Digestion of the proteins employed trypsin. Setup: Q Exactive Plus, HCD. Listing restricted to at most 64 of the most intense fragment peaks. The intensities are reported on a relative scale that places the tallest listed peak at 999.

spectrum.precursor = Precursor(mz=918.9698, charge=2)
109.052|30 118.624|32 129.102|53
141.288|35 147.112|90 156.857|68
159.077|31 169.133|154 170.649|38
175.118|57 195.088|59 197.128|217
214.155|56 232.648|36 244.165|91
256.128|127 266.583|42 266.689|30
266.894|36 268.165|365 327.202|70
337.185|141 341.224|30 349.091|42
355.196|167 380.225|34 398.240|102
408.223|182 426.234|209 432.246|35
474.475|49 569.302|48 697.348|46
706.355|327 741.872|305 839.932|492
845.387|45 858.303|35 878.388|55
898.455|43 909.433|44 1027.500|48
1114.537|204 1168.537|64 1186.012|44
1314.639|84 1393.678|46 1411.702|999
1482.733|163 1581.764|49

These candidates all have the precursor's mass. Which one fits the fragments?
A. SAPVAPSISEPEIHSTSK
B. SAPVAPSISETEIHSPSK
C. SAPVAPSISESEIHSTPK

Choice C (SAPVAPSISESEIHSTPK). Number of matched b and y ions: 14 for A, 14 for B and 17 for C.

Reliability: 0.99
Labelled peaks: [(147.112, "y1"), (244.165, "y2"), (432.246, "y4"), (569.302, "y5"), (898.455, "y8"), (1027.500, "y9"), (1114.537, "y10"), (1314.639, "y12"), (1411.702, "y13"), (706.355, "y13²⁺"), (1482.733, "y14"), (741.872, "y14²⁺"), (839.932, "y16²⁺"), (159.077, "b2"), (256.128, "b3"), (355.196, "b4"), (426.234, "b5"), (129.102, "y1-H2O"), (327.202, "y3-H2O"), (1393.678, "y13-H2O"), (697.348, "y13-H2O²⁺"), (337.185, "b4-H2O"), (408.223, "b5-H2O"), (398.240, "a5"), (169.133, "int PV-CO"), (197.128, "int PV"), (268.165, "int APV")]